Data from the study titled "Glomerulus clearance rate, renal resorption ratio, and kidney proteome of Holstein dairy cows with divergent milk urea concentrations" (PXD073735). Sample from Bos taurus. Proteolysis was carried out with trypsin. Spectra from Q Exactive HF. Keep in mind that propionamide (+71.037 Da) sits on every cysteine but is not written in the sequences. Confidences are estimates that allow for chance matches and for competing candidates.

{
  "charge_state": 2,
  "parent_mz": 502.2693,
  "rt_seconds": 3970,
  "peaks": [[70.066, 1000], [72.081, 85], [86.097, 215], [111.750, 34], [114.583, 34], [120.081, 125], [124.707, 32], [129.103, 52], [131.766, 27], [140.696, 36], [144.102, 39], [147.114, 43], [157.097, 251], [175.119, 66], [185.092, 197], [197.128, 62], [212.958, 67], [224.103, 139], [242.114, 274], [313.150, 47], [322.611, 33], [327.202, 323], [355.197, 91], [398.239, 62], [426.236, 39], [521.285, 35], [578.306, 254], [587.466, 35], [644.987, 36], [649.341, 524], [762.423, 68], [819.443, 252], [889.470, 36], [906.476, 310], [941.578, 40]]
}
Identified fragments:
175.12 y1
521.29 y4
578.31 y5
649.34 y6
762.42 y7
819.44 y8
906.48 y9
185.09 b2
242.11 b3
355.20 b4
426.24 b5
224.10 b3-H2O
157.10 a2
327.20 a4
398.24 a5
70.07 imm. P
86.10 imm. L/I
120.08 imm. F
Assignment: PSGIAGAFQR
Estimated confidence: near certain, 99%
Other possibilities: nothing close
PTMs: none
Chemical formula: C44H70N14O13
Share of listed intensity explained: 85%
Bond coverage: 7 of 9
Peptide ends: one end was not made by the enzyme
Residues the ladder does not order: A7-Q9